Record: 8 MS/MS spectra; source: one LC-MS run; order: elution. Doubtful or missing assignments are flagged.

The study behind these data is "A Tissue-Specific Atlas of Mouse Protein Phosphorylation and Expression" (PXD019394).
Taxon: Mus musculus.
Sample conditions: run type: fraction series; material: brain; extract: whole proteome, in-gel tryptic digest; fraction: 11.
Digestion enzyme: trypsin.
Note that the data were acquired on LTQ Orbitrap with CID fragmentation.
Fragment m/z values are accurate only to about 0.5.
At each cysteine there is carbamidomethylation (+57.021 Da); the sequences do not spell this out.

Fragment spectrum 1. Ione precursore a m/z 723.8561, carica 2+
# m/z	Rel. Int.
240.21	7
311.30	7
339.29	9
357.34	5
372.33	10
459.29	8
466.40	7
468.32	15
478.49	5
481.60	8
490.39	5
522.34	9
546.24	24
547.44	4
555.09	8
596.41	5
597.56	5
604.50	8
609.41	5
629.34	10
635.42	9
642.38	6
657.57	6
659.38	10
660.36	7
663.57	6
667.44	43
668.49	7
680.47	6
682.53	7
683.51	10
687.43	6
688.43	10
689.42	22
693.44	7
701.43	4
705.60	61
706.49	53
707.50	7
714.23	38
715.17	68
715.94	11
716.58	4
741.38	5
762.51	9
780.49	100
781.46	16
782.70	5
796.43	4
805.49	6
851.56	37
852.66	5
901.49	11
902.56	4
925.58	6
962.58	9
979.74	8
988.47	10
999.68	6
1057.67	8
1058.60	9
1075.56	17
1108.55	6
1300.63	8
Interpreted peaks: 372.33 = y4 | 459.29 = y5 | 546.24 = y6 | 683.51 = y7 | 780.49 = y8 | 851.56 = y9 | 979.74 = y10 | 490.39 = y10^2 | 1108.55 = y11 | 555.09 = y11^2 | 604.50 = y12^2 | 240.21 = b2 | 339.29 = b3 | 468.32 = b4 | 596.41 = b5 | 667.44 = b6 | 901.49 = b8 | 988.47 = b9 | 1075.56 = b10 | 1300.63 = b13 | 762.51 = y8-H2O | 962.58 = y10-NH3 | 659.38 = y13-H2O^2 | 1057.67 = b10-H2O | 1058.60 = b10-NH3 | 311.30 = a3 | 715.17 = precursor-H2O^2 | 547.44 = y6+i | 781.46 = y8+i | 852.66 = y9+i | 902.56 = b8+i
ID: [Gln->pyro-Glu]-QQVEQAPHSSPGAK (0.90)
Molecular formula: C61H95N19O22
Monoisotopic mass: 1445.6899 Da
Mass error: +5.3 ppm
Bond coverage: 10 of 13
Order not fixed by the main ion series: Q1-Q2, P11-A13

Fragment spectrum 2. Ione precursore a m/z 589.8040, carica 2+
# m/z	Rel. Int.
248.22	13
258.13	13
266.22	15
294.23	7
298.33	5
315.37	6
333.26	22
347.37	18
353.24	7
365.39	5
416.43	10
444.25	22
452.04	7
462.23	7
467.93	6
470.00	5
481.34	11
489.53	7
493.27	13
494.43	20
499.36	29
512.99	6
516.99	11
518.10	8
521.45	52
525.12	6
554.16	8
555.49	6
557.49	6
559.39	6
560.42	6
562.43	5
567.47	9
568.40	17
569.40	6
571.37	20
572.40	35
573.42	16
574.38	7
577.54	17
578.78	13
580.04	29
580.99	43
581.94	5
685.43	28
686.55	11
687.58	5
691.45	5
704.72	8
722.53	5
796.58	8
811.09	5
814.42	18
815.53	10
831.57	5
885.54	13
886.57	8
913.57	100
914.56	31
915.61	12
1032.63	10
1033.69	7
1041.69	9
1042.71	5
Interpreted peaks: 294.23 = y2 | 685.43 = y5 | 814.42 = y6 | 913.57 = y7 | 1041.69 = y8 | 521.45 = y8^2 | 266.22 = b2 | 365.39 = b3 | 494.43 = b4 | 722.53 = b6 | 885.54 = b7 | 1032.63 = b8 | 516.99 = b8^2 | 571.37 = y4-NH3 | 248.22 = b2-H2O | 347.37 = b3-H2O | 580.99 = precursor-H2O^2 | 686.55 = y5+i | 815.53 = y6+i | 886.57 = b7+i | 914.56 = y7+i | 1033.69 = b8+i | 1042.71 = y8+i
ID: HKVEPMYFK (0.99)
Molecular formula: C56H83N13O13S
Monoisotopic mass: 1177.5954 Da
Mass error: -1.7 ppm
Bond coverage: 7 of 8
Order not fixed by the main ion series: P5-M6

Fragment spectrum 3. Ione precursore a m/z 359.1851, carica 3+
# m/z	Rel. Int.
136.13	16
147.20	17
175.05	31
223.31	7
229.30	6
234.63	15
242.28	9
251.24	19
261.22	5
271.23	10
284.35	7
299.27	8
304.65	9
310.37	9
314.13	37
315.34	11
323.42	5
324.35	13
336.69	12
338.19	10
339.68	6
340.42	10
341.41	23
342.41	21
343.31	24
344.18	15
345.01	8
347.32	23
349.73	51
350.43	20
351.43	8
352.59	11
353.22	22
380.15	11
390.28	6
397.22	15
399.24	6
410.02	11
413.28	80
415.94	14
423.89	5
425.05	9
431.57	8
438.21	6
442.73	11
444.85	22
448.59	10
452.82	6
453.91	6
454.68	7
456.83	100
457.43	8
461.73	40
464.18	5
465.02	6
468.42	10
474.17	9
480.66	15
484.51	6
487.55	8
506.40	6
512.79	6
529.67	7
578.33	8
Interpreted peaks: 147.20 = y1 | 284.35 = y2 | 468.42 = y4 | 234.63 = y4^2 | 413.28 = y7^2 | 456.83 = y8^2 | 251.24 = b2 | 304.65 = b5^2 | 340.42 = b6^2 | 136.13 = imm(Y)
ID: YSVEEAIHK (0.99)
Molecular formula: C48H74N12O16
Monoisotopic mass: 1074.5346 Da
Mass error: -1.0 ppm
Bond coverage: 6 of 8
Order not fixed by the main ion series: V3-E5

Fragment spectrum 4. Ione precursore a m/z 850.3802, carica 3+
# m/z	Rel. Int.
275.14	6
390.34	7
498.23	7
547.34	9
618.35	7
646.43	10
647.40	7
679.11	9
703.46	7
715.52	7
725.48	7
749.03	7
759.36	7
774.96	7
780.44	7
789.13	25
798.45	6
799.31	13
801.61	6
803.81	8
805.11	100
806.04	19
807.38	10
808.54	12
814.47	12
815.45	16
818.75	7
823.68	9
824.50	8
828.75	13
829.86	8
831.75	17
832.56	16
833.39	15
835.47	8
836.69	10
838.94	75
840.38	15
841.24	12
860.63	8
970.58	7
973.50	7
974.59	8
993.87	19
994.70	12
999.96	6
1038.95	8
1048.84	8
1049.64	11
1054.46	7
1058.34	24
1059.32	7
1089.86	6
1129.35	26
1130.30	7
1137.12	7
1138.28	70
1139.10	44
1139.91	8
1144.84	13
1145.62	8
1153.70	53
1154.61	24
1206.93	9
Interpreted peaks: 860.63 = y7 | 973.50 = y8 | 993.87 = y16^2 | 1058.34 = y17^2 | 1138.28 = y18^2 | 1206.93 = y19^2 | 805.11 = y19^3 | 275.14 = b2 | 789.13 = b12^2 | 970.58 = b15^2 | 1038.95 = b16^2 | 1153.70 = b18^2
ID: HHCEPYTSFCQEIYSHTKPK (0.99)
Molecular formula: C112H161N31O34S2
Monoisotopic mass: 2548.1264 Da
Mass error: -3.0 ppm
Bond coverage: 9 of 19
Order not fixed by the main ion series: P5-E12, Y14-S15, T17-K18, P19-K20

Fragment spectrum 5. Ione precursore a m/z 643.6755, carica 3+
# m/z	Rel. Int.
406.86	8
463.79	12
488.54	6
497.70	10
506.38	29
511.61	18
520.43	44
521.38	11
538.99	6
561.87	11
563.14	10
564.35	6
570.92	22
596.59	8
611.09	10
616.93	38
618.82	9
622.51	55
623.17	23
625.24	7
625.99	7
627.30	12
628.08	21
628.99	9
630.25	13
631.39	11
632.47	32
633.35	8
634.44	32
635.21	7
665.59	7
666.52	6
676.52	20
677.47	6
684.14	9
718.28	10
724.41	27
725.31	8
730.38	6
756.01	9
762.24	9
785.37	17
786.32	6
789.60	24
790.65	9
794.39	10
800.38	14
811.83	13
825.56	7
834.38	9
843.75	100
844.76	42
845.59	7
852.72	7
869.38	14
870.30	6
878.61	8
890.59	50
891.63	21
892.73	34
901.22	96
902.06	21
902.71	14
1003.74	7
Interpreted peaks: 616.93 = y10^2 | 794.39 = b8 | 834.38 = b15^2 | 825.56 = b15-H2O^2 | 511.61 = y8^2 or b10^2
ID: SPVNLGEPNILICFIDK (0.55); else KNGGLGHM[Oxidation]NITLLSDITK at M+1 (0.10)

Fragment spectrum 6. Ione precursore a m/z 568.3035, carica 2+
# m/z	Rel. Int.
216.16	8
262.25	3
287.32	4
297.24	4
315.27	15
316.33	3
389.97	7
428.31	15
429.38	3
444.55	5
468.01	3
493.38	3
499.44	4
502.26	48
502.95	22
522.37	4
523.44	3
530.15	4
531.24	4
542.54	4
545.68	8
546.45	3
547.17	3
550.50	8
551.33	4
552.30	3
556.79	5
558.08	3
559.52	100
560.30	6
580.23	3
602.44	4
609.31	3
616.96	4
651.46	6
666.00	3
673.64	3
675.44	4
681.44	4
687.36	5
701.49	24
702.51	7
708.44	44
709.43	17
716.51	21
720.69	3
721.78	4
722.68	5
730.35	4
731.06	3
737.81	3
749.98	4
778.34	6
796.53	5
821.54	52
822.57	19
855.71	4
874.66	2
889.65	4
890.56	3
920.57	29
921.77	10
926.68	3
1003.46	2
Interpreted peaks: 262.25 = y2 | 522.37 = y4 | 651.46 = y5 | 708.44 = y6 | 821.54 = y7 | 920.57 = y8 | 216.16 = b2 | 315.27 = b3 | 428.31 = b4 | 874.66 = b8 | 502.26 = y9-H2O^2 | 297.24 = b3-H2O | 287.32 = a3 | 559.52 = precursor-H2O^2 | 429.38 = b4+i | 709.43 = y6+i | 822.57 = y7+i | 921.77 = y8+i
ID: NTVLGEFIDK (0.99)
Molecular formula: C51H82N12O17
Monoisotopic mass: 1134.5921 Da
Mass error: +0.3 ppm
Bond coverage: 6 of 9
Order not fixed by the main ion series: N1-T2, F7-I8, D9-K10

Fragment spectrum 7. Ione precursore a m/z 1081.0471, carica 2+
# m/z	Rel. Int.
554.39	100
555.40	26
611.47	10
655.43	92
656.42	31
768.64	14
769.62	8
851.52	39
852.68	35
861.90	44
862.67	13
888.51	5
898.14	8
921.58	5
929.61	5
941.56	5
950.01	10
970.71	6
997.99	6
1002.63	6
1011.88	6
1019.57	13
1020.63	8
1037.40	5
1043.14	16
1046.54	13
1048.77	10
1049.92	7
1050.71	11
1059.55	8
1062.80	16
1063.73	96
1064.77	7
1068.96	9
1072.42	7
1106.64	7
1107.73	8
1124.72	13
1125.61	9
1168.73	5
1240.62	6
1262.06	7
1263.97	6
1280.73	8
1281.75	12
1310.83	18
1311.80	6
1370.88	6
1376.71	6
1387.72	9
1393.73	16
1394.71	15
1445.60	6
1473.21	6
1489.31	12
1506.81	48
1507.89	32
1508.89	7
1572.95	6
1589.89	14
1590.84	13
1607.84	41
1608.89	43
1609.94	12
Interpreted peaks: 554.39 = y5 | 655.43 = y6 | 768.64 = y7 | 1124.72 = y10 | 1310.83 = y12 | 861.90 = y16^2 | 851.52 = b8 | 1280.73 = b12 | 1393.73 = b13 | 1506.81 = b14 | 1607.84 = b15 | 1106.64 = y10-H2O | 1107.73 = y10-NH3 | 921.58 = b9-NH3 | 1019.57 = b10-H2O | 1376.71 = b13-NH3 | 1589.89 = b15-H2O | 555.40 = y5+i | 656.42 = y6+i | 1020.63 = b10-H2O+i | 1125.61 = y10+i | 1311.80 = y12+i | 1394.71 = b13+i | 1507.89 = b14+i | 1608.89 = b15+i
ID: [Gln->pyro-Glu]-QQEAPSNLSVNELLTPQGPR (0.90)
Molecular formula: C92H149N27O33
Monoisotopic mass: 2160.0811 Da
Mass error: -0.7 ppm
Bond coverage: 7 of 19
Order not fixed by the main ion series: Q1-A4, P5-L8, S9-V10, N11-E12, P16-R20

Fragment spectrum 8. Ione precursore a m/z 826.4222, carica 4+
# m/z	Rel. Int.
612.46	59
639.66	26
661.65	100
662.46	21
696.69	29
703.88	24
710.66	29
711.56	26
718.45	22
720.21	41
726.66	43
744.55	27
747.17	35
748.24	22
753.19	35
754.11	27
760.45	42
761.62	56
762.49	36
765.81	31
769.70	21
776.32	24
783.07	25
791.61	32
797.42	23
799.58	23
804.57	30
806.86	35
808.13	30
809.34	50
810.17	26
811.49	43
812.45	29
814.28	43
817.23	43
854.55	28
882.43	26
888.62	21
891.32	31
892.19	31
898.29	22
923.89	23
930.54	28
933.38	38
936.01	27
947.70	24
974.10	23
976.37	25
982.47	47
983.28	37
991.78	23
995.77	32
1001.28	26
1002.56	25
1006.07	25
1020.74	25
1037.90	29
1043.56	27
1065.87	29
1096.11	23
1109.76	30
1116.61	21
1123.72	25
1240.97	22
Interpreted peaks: 612.46 = y5 | 726.66 = y6 | 854.55 = y7 | 982.47 = y8 | 761.62 = y13^2 | 1037.90 = y17^2 | 930.54 = b9 | 1043.56 = b10 | 744.55 = b14^2 | 891.32 = b16^2 | 991.78 = b18^2 | 983.28 = y8+i
ID: KLDLDNSGSLSVEEFM[Oxidation]SLPELQQNPLVQR (0.90)
Molecular formula: C142H232N38O50S
Monoisotopic mass: 3301.6500 Da
Mass error: +2.9 ppm
Bond coverage: 10 of 28
Order not fixed by the main ion series: K1-S9, S11-V12, F15-M16, S17-L18, P19-L21, P25-R29